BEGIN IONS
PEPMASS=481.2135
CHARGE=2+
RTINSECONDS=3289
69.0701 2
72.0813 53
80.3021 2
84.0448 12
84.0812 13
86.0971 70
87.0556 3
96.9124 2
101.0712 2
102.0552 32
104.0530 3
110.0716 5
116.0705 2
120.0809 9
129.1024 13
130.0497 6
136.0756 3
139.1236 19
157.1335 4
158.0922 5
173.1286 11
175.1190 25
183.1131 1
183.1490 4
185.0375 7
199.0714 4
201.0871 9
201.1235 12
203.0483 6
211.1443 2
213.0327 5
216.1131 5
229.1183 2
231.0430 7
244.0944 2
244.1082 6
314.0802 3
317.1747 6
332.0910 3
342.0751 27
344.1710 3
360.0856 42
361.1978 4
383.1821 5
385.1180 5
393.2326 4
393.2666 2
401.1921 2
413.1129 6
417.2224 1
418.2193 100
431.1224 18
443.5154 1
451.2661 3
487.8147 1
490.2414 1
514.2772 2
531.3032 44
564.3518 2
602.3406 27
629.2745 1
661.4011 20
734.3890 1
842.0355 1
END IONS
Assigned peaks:
175.12,y1+ +R
361.20,y2+ +W
418.22,y3+ +G
531.30,y4+ +I
602.34,y5+ +A
231.04,b2+ +C[Pyro-carbamidomethyl]S
360.09,b3+ +E
431.12,b4+ +A
158.09,y1-NH3+
344.17,y2-NH3+
401.19,y3-NH3+
514.28,y4-NH3+
213.03,b2-H2O+
342.08,b3-H2O+
413.11,b4-H2O+
203.05,a2+
332.09,a3+
201.09,int(EA)
216.11,int(GW-CO)
244.11,int(GW)
84.04,imm E-H2O
86.10,imm L/I
102.06,imm E
Suggested sequence: C[Pyro-carbamidomethyl]SEAIGWR
Confidence: 0.75
Observed mass: 960.412 Da

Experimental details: In terms of species, the sample is from Schistosoma mansoni. Sample conditions: material: esophageal fragment; time: adult, 45 days after mouse infection. The digestion used trypsin.